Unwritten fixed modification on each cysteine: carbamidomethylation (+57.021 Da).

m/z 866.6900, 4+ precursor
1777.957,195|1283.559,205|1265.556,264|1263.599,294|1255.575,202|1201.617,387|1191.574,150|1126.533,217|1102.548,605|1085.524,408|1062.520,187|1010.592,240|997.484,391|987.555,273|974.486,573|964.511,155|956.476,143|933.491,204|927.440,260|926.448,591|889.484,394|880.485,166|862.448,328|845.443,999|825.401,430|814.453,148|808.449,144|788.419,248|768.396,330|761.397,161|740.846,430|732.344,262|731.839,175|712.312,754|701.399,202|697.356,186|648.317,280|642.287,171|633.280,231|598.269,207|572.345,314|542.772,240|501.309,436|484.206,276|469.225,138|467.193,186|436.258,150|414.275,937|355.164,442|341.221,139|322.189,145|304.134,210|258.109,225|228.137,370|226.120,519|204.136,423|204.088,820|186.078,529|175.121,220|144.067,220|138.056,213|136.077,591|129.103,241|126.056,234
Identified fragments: 204.136 -> y2 +GK, 414.275 -> y4 +PI, 501.309 -> y5 +S, 572.345 -> y6 +A, 788.419 -> y8 +SE, 845.443 -> y9 +G, 974.486 -> y10 +E, 1102.548 -> y11 +Q, 1201.617 -> y12 +V, 129.103 -> y1-H2O, 956.476 -> y10-H2O, 1085.524 -> y11-NH3, 542.772 -> y11-H2O++, 862.448 -> parent-NH3++++, 341.221 -> LVQ internal, 136.077 -> immonium Y
Shortlist: {"[Acetyl]-QEKLLRICSIYTQSGENSLVQEGSEASPIGK": 0.90}
Mods: acetylation on the N-terminus; Calculated mass: 3462.7301 Da; Matched intensity: 34%; From protein: Ribosomal biogenesis protein LAS1L (LAS1L, Q9Y4W2); Position in protein: 497-527; Organism: Homo sapiens; Residues the ladder does not order: Q1-L19, S24-E25, P28-I29, G30-K31

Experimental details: This one is from Homo sapiens. Fragmentation | HCD.